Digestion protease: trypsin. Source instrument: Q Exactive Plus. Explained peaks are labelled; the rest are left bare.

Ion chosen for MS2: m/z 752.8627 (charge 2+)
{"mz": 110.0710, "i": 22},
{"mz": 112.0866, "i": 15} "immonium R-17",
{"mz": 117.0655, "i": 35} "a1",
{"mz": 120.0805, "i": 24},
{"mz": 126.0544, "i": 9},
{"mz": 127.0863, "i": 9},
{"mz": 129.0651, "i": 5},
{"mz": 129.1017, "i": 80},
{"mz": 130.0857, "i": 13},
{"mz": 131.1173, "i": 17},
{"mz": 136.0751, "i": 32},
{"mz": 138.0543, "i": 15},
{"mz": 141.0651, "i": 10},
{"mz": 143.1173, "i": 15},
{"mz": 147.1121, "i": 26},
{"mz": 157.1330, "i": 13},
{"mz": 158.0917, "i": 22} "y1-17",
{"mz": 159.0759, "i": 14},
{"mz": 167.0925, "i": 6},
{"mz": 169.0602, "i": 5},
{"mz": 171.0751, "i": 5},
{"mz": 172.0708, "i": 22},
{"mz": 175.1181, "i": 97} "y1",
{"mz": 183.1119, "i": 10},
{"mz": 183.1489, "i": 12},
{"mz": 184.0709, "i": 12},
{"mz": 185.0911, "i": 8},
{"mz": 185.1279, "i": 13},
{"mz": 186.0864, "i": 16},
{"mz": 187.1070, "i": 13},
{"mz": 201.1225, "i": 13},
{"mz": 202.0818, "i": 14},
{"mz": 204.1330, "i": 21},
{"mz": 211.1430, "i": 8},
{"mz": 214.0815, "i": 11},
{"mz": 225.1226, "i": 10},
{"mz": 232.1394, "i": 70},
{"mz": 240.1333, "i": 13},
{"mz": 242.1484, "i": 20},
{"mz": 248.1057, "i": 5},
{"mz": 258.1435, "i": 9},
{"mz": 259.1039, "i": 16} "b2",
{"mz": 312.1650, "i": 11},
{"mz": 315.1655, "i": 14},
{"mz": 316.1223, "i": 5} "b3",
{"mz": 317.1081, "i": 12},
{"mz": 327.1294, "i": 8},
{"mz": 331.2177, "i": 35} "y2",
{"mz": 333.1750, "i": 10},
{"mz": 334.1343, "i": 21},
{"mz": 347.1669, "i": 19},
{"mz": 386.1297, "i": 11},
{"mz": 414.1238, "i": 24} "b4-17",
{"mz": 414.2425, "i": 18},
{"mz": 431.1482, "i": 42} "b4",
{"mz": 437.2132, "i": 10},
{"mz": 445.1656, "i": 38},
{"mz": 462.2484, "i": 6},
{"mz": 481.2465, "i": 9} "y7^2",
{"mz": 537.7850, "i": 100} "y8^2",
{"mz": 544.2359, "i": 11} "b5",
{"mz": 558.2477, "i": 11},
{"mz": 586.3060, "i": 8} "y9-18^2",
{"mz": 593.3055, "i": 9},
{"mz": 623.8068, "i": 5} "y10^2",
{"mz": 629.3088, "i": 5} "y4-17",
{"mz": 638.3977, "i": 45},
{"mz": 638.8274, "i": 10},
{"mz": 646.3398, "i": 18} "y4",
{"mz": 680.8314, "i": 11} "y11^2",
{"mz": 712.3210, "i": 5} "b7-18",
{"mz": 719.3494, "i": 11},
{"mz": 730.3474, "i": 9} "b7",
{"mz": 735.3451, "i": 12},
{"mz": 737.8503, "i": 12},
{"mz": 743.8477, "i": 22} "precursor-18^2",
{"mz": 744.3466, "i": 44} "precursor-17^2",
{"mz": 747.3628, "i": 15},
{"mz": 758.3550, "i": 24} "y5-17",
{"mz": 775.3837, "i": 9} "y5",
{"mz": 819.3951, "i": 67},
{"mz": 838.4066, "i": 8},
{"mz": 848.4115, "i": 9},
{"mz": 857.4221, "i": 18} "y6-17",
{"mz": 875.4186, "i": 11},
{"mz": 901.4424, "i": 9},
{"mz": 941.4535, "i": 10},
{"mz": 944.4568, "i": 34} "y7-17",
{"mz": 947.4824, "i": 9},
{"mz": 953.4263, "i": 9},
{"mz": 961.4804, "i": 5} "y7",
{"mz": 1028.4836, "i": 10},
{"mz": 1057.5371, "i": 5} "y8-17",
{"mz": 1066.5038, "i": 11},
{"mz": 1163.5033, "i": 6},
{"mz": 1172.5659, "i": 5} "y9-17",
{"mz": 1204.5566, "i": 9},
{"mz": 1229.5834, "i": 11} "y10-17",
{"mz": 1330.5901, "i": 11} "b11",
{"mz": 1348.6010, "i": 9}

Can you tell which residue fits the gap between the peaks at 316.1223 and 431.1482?
The separation is 115.0259, consistent with aspartate (D) at residue mass 115.0269.

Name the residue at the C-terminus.
Arginine, R.

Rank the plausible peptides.
(cam)-SNGDISVEWERR (prob. 0.85)